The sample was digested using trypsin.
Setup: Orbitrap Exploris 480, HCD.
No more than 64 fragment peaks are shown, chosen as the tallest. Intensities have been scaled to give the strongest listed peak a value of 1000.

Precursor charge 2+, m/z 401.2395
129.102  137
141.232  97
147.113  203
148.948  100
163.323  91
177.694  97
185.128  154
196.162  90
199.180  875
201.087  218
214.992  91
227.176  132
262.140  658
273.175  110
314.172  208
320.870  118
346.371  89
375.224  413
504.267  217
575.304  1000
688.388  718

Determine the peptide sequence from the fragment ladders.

The 2+ precursor at m/z 401.2395 corresponds to a neutral mass of 800.464 Da.

The y series goes from the C-terminus, and its starting value is water plus a proton (19.018):
y1 147.113: +128.095 = K
y2 262.140: +115.027 = D
y3 375.224: +113.084 = L/I
y4 504.267: +129.043 = E
y5 575.304: +71.037 = A
y6 688.388: +113.084 = L/I
MH+ exceeds the last y ion by 113.08, corresponding to L/I

The sequence assigned to this spectrum is ILAEIDK, and its computed mass is 800.464 Da. These steps cannot tell L from I.

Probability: 0.99
Ions assigned: y1-H2O at 129.102, y1 at 147.113, internal LA at 185.128, a2 at 199.180, internal AE at 201.087, b2 at 227.176, y2 at 262.140, internal LAE at 314.172, y3 at 375.224, y4 at 504.267, y5 at 575.304, y6 at 688.388